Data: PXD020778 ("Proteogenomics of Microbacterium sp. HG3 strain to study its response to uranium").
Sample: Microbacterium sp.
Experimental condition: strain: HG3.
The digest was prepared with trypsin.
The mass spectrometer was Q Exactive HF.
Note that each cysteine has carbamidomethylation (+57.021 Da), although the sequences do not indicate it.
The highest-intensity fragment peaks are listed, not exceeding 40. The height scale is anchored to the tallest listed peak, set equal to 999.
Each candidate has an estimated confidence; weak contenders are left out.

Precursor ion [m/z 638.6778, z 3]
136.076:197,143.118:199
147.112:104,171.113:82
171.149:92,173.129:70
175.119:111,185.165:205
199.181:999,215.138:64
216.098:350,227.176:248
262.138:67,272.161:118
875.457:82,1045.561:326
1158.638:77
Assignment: LLEGLDDIGLTLRNEDK
Certainty: very likely, 90%
Alternatives: none close
Intensity explained: 70%; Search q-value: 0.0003; From protein: 3-isopropylmalate dehydratase small subunit (leuD, A0ACD4B1Q0); Residues: 163-179; Observed mass: 1913.012 Da; Residues whose order the peaks leave open: E3-D7, G9-L10, T11-E15
Ion assignments: 199.181 a2, 1045.561 y9, 227.176 b2, 143.118 internal-GL-CO, 272.161 internal-GLT, 147.112 y1, 171.113 internal-GL, 875.457 y7, 1158.638 y10, 262.138 y2, 215.138 internal-LT